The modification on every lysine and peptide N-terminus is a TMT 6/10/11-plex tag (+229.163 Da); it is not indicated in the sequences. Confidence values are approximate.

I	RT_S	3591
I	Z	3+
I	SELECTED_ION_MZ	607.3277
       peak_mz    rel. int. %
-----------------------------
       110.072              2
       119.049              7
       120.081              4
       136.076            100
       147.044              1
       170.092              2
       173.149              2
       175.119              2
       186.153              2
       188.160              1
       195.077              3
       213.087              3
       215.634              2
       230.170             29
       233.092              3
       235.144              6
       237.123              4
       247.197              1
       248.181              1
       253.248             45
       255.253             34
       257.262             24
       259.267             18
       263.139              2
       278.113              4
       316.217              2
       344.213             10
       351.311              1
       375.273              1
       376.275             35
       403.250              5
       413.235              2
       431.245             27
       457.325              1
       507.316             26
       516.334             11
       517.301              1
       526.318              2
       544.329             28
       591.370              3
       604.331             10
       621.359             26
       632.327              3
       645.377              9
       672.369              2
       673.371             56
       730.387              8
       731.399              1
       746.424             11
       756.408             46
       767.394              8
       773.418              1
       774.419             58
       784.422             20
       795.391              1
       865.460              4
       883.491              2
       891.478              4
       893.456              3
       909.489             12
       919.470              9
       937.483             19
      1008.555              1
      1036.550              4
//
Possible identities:
1. NSLETYVYNMK [99%]
Modifications: only the fixed ones | Monoisotopic mass: 1818.9592 Da | Mass error: +1.2 ppm | Share of listed intensity explained: 75% | Backbone bonds with an ion: 10 of 10 | Measured neutral mass: 1818.961 Da | Order taken from the database: none
Fragment ions: imm(Y) = 136.076 | cleaved tag = 230.170 | internal YV-CO = 235.144 | internal YV = 263.139 | internal YN = 278.113 | a1 = 316.217 | b1 = 344.213 | y1 = 376.275 | a2 = 403.250 | b2-H2O = 413.235 | b2 = 431.245 | y2 = 507.316 | a3 = 516.334 | b3-H2O = 526.318 | b3 = 544.329 | y3-NH3 = 604.331 | y3 = 621.359 | a4 = 645.377 | b4 = 673.371 | a5 = 746.424 | b5-H2O = 756.408 | y4-NH3 = 767.394 | b5 = 774.419 | y4 = 784.422 | y5 = 883.491 | a6 = 909.489 | b6-H2O = 919.470 | b6 = 937.483 | a7 = 1008.555 | b7 = 1036.550

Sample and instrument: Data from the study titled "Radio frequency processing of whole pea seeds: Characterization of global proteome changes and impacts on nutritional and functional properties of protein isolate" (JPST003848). The biological material was derived from Lathyrus oleraceus subsp. oleraceus. Recorded for this sample: material: seed protein isolate. The protein sample was treated with trypsin for digestion. Acquired on Q Exactive.